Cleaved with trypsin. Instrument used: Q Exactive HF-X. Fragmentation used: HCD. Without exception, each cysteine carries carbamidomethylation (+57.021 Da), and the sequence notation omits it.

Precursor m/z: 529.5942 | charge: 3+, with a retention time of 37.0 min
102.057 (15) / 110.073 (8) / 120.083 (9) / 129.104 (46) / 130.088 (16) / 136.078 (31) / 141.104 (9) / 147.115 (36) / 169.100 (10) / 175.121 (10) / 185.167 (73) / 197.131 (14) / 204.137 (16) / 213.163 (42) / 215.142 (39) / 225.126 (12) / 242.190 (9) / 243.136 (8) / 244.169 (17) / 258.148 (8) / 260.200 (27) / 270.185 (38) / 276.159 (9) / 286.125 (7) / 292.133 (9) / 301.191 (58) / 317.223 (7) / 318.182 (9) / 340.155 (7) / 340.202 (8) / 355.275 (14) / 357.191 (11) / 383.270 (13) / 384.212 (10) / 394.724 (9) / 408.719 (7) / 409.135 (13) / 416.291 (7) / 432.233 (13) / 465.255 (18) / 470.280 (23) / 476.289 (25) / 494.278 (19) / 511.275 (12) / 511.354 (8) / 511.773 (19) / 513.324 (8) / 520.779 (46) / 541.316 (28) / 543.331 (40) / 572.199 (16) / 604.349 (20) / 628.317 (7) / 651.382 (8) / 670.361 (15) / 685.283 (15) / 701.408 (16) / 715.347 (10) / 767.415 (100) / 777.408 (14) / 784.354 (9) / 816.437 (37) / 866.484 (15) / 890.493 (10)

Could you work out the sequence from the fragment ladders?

Precursor (3+) at m/z 529.5942: neutral mass 1585.761 Da.

y ions, from the C-terminus, starting at water plus a proton (19.018):
y1 147.115: +128.097 = K
y2 204.137: +57.022 = G
y3 318.182: +114.045 = N
y4 465.255: +147.073 = F
y5 628.317: +163.062 = Y
y6 715.347: +87.030 = S
Final y -> MH+: 871.42 = an unread stretch

b ions in order from the N-terminus, measured from a proton (1.007):
b ion 357.191: +356.184 = an unread stretch
b ion 470.280: +113.089 = L/I
b ion 541.316: +71.036 = A
b ion 670.361: +129.045 = E

The complement of y 715.347 lies 202.07 from b 670.361: tentatively A + M, or D + S, order unknown

Together the steps give [356.184 Da]LAE[202.07 Da]SYFNGK, with each open stretch written as its mass. L is written for L/I.

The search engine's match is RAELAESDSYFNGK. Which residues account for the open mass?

356.184: RAE, 356.181 by calculation
202.07: SD, 202.059 by calculation
Total: 1585.737 Da calculated, 1585.761 Da from the precursor.

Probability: 99%
Assigned peaks: 102.057 = Imm-E, 120.083 = Imm-F, 129.104 = y1-H2O, 130.088 = y1-NH3, 136.078 = Imm-Y, 147.115 = y1, 204.137 = y2, 318.182 = y3, 357.191 = b3, 465.255 = y4, 470.280 = b4, 513.324 = a5, 541.316 = b5, 628.317 = y5, 670.361 = b6, 715.347 = y6